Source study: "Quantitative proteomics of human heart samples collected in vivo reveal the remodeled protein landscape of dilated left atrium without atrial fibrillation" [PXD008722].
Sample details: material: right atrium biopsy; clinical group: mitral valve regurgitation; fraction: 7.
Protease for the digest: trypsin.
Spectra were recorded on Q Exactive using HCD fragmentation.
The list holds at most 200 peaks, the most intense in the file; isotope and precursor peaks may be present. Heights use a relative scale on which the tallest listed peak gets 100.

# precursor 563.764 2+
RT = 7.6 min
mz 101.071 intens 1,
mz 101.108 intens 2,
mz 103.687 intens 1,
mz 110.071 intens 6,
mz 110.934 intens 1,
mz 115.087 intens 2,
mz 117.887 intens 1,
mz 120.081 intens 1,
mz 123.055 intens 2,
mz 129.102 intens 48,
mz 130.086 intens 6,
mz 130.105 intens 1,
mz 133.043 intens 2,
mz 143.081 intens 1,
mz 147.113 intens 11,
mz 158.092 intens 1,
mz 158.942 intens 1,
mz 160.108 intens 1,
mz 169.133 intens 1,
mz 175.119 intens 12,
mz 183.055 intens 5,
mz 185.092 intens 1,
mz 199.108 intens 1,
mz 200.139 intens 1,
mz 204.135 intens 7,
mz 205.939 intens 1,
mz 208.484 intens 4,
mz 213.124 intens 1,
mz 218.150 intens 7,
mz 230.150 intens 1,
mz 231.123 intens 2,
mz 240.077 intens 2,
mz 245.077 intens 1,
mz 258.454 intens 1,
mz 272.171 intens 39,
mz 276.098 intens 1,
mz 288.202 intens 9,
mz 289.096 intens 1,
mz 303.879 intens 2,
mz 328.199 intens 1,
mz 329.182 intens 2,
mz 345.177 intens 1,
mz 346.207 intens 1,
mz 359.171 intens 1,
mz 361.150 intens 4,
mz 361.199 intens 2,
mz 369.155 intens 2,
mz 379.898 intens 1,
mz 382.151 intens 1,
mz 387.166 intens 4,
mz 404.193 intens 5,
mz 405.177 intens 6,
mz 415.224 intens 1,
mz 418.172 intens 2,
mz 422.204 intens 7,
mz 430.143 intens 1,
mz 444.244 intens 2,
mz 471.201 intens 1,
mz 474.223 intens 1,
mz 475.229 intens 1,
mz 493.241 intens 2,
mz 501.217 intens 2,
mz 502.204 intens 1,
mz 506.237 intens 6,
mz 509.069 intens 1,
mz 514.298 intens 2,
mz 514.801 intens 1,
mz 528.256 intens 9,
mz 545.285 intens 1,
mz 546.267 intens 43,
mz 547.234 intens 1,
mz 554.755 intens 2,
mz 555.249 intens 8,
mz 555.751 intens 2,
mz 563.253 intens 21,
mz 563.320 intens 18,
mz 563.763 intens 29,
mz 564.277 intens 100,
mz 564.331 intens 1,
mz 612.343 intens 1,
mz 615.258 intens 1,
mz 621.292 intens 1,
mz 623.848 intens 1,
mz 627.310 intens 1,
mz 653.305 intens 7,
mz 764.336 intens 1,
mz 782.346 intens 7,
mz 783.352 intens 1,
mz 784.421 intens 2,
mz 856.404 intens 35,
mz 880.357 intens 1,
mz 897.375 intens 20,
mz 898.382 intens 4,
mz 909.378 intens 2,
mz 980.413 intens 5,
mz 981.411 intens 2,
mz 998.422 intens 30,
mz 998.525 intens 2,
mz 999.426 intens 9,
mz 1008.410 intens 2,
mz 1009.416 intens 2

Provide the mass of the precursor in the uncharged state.
The value is 1125.513 Da, the product of (m/z − 1.00728) and 2.

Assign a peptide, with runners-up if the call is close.
KTDEFC[Carbamidomethyl]QAK - firm

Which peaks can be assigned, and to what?
101.071  Q immonium
101.108  a1
120.081  F immonium
129.102  y1-H2O
130.086  y1-NH3
130.105  y1-H2O isotope
133.043  C(cam) immonium
147.113  y1
200.139  y2-H2O
213.124  b2-NH3
218.150  y2
230.150  b2
328.199  y3-H2O
329.182  y3-NH3
345.177  b3
346.207  y3
382.151  b6-H2O^2+
474.223  b4
506.237  y4
554.755  p-H2O^2+
555.249  p-NH3^2+
555.751  p-NH3^2+ isotope
563.763  p^2+
621.292  b5
653.305  y5
764.336  y6-H2O
782.346  y6
783.352  y6 isotope
880.357  y7-NH3
897.375  y7
898.382  y7 isotope
909.378  b7
980.413  b8
981.411  b8 isotope
998.422  y8
999.426  y8 isotope

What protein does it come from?
LEM domain-containing protein 2 (LEMD2, Q8NC56), residues 256 to 264.

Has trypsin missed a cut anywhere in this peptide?
Cleavage did not occur after K1; the total is 1.

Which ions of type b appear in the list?
b2, b3, b4, b5, b7 and b8.

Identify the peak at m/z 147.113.
m/z: 147.113 | Ion: y1 | Description: the last residue (K), charge 1+